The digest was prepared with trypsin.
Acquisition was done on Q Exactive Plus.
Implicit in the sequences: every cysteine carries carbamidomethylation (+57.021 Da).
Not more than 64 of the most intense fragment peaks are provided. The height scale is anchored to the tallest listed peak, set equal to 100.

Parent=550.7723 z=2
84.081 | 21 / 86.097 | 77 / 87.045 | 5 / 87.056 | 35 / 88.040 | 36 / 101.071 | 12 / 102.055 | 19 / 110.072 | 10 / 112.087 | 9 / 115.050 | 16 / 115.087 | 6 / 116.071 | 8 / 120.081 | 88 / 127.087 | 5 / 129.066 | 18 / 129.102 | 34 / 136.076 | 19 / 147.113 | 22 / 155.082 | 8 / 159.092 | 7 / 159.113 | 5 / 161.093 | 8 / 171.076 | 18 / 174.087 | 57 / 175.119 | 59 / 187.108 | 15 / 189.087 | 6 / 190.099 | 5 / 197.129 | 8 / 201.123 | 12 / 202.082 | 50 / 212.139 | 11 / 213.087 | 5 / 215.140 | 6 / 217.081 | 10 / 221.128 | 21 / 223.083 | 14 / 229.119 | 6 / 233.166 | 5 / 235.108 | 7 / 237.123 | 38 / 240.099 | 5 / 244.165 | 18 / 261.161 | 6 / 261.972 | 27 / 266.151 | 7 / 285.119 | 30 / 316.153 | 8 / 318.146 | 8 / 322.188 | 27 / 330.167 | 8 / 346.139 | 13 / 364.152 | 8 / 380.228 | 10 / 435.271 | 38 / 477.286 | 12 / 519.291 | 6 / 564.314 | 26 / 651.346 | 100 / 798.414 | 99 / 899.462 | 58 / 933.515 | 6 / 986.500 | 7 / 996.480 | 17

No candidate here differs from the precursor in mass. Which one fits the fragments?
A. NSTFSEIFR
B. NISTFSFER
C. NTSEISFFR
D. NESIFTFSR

The answer is A. Matching the b and y ions to the spectrum gives 9 for A, 2 for B, 4 for C and 2 for D.

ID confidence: confident
Peak assignments: L/I immonium (86.097), a1 (87.056), E immonium (102.055), R-NH3 immonium (112.087), F immonium (120.081), internal-ST-CO (161.093), internal-ST-H2O (171.076), a2 (174.087), y1 (175.119), internal-ST (189.087), b2 (202.082), internal-SE (217.081), internal-IF-CO (233.166), internal-FS (235.108), internal-IF (261.161), b3-H2O (285.119), y2 (322.188), internal-SEI (330.167), internal-FSE-H2O (346.139), internal-FSE (364.152), y3 (435.271), y4 (564.314), y5 (651.346), y6 (798.414), y7 (899.462), y8 (986.500)